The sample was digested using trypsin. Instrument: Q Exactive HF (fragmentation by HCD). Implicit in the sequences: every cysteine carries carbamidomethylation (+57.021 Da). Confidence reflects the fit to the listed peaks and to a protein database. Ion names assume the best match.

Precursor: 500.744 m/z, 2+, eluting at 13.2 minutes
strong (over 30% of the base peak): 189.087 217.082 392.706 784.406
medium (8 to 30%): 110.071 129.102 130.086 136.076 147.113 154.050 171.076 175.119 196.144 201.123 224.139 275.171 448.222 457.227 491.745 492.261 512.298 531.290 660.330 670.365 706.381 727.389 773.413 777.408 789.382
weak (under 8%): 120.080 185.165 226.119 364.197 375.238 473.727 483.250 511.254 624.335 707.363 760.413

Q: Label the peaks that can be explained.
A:
175.119 → y1 +R
375.238 → y3 +TV
512.298 → y4 +H
670.365 → y6 +GT
727.389 → y7 +G
364.197 → y7(2+)
784.406 → y8 +G
392.706 → y8(2+)
457.227 → y9(2+) +E
217.082 → b2 +SE
448.222 → y9-H2O(2+)
189.087 → a2
491.745 → prec-H2O(2+)
201.123 → internal TV
110.071 → H immonium

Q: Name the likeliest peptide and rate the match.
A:
#1 SEGGGTHTVR | high

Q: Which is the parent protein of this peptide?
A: Staphylococcal nuclease domain-containing protein (snd1, A0A8D3C6M3), residues 218 to 227; number of other genes with the same peptide: 2.

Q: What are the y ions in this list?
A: y1, y3, y4, y6, y7, y8 and y9.

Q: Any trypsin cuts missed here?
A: No missed sites.